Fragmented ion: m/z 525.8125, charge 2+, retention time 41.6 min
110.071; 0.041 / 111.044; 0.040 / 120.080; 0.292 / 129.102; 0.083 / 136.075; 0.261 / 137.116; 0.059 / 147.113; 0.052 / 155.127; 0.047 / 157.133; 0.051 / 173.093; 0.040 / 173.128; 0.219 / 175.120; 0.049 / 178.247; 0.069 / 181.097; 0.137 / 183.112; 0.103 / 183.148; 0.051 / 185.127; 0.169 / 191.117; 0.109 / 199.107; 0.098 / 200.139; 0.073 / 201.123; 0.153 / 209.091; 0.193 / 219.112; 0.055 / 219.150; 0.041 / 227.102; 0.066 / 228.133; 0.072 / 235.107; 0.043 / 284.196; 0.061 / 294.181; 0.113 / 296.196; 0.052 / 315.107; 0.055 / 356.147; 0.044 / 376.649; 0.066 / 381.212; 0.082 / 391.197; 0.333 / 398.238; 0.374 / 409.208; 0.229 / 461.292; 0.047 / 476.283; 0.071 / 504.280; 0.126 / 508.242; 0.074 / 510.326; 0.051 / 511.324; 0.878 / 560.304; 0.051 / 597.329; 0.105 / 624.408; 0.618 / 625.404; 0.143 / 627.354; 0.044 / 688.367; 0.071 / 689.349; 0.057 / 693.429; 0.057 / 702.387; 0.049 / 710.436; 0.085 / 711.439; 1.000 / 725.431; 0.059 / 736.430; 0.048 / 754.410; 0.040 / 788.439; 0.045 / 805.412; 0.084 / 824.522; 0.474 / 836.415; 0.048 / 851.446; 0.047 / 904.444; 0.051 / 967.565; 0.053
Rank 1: EPLSLINVR(+10)
Reliability: very strong
Mods: a heavy SILAC label on R9 | Molecular formula: C40[13C]6H81N9[15N]4O14 | Mass error: -0.4 ppm | Matched intensity: 58% | Cleavages seen: 8 of 8 | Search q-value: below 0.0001 | Protein: Serine/threonine-protein phosphatase PGAM5, mitochondrial (PGAM5, Q96HS1) | Precursor neutral mass: 1049.610 Da
Fragment matches:
110.071; 0.041 [none] / 111.044; 0.040 [none] / 120.080; 0.292 [none] / 129.102; 0.083 [none] / 136.075; 0.261 [none] / 137.116; 0.059 [none] / 147.113; 0.052 [none] / 155.127; 0.047 [none] / 157.133; 0.051 [none] / 173.093; 0.040 [none] / 173.128; 0.219 [int. LS-CO] / 175.120; 0.049 [none] / 178.247; 0.069 [none] / 181.097; 0.137 [none] / 183.112; 0.103 [int. LS-H2O] / 183.148; 0.051 [none] / 185.127; 0.169 [y(1)+] / 191.117; 0.109 [none] / 199.107; 0.098 [a(2)+] / 200.139; 0.073 [int. IN-CO] / 201.123; 0.153 [int. LS] / 209.091; 0.193 [b(2)-H2O+] / 219.112; 0.055 [none] / 219.150; 0.041 [none] / 227.102; 0.066 [b(2)+] / 228.133; 0.072 [int. IN] / 235.107; 0.043 [none] / 284.196; 0.061 [y(2)+] / 294.181; 0.113 [none] / 296.196; 0.052 [none] / 315.107; 0.055 [none] / 356.147; 0.044 [none] / 376.649; 0.066 [none] / 381.212; 0.082 [y(3)-NH3+] / 391.197; 0.333 [none] / 398.238; 0.374 [y(3)+] / 409.208; 0.229 [b(4)-H2O+] / 461.292; 0.047 [y(8)++] / 476.283; 0.071 [none] / 504.280; 0.126 [none] / 508.242; 0.074 [none] / 510.326; 0.051 [none] / 511.324; 0.878 [y(4)+] / 560.304; 0.051 [none] / 597.329; 0.105 [none] / 624.408; 0.618 [y(5)+] / 625.404; 0.143 [none] / 627.354; 0.044 [none] / 688.367; 0.071 [none] / 689.349; 0.057 [none] / 693.429; 0.057 [y(6)-H2O+] / 702.387; 0.049 [none] / 710.436; 0.085 [none] / 711.439; 1.000 [y(6)+] / 725.431; 0.059 [none] / 736.430; 0.048 [none] / 754.410; 0.040 [none] / 788.439; 0.045 [none] / 805.412; 0.084 [none] / 824.522; 0.474 [y(7)+] / 836.415; 0.048 [none] / 851.446; 0.047 [none] / 904.444; 0.051 [none] / 967.565; 0.053 [none]

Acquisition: The analysed material came from Homo sapiens. Enzyme: trypsin. Precursors were fragmented using HCD; instrument: Orbitrap Fusion Lumos.